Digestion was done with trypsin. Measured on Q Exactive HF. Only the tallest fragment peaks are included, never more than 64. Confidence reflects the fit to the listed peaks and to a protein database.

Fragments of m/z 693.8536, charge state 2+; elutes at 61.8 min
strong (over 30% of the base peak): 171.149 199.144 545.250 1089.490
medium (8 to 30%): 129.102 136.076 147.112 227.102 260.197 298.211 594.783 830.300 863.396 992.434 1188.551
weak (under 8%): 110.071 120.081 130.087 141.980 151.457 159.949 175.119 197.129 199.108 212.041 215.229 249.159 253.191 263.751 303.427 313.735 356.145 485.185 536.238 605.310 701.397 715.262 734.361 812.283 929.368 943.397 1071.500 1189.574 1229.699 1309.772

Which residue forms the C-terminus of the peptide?
K = lysine.

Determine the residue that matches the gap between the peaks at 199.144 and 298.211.
For a gap of 99.067, the match is valine (V), with residue mass 99.068.

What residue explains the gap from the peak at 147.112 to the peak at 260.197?
The match is leucine or isoleucine (L/I): gap 113.085, residue mass 113.084.

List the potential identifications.
VVVPEEEETDIK
Chance of being right: 99%

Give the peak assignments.
129.10	y1-H2O
130.09	y1-NH3
147.11	y1
171.15	a2
197.13	VP internal
199.11	PE-CO internal
199.14	b2
227.10	PE internal
260.20	y2
298.21	b3
356.15	PEE internal
485.19	PEEE internal
536.24	y9-H2O 2+
545.25	y9 2+
594.78	y10 2+
605.31	y5
734.36	y6
863.40	y7
992.43	y8
1089.49	y9
1188.55	y10